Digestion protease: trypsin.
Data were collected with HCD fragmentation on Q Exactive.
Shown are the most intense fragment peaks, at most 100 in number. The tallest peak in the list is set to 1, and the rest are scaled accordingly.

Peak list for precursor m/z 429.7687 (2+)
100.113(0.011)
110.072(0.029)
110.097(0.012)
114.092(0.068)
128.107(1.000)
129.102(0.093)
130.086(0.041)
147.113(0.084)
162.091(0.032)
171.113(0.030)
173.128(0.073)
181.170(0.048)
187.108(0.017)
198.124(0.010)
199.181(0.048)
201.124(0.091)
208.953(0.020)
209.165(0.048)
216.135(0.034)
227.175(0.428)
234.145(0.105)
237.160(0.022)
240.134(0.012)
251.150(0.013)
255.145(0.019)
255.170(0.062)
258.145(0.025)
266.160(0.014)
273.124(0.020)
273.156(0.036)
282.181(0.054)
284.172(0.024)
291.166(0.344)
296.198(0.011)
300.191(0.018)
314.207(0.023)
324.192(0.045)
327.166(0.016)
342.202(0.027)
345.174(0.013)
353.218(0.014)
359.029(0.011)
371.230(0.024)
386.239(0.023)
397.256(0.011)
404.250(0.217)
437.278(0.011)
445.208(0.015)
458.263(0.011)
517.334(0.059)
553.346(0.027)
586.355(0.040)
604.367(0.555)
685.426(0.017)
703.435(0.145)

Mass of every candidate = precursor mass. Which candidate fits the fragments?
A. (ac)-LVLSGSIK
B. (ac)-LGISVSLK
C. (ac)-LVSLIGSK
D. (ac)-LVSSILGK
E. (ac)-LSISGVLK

C, i.e. (ac)-LVSLIGSK. Ion types: b and y; matched: 5 for A, 2 for B, 9 for C, 6 for D and 2 for E.

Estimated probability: 85%
Fragment ions:
* 128.107 = a1
* 129.102 = y1-18
* 130.086 = y1-17
* 147.113 = y1
* 171.113 = int IG
* 173.128 = int SL-28
* 187.108 = int VS
* 201.124 = int SL
* 216.135 = y2-18
* 227.175 = a2
* 234.145 = y2
* 237.160 = b2-18
* 240.134 = int IGS-18
* 255.170 = b2
* 258.145 = int IGS
* 273.156 = y3-18
* 282.181 = int VSL-18
* 291.166 = y3
* 300.191 = int VSL
* 314.207 = a3
* 324.192 = b3-18
* 342.202 = b3
* 371.230 = int SLIG
* 386.239 = y4-18
* 404.250 = y4
* 437.278 = b4-18
* 517.334 = y5
* 586.355 = y6-18
* 604.367 = y6
* 685.426 = y7-18
* 703.435 = y7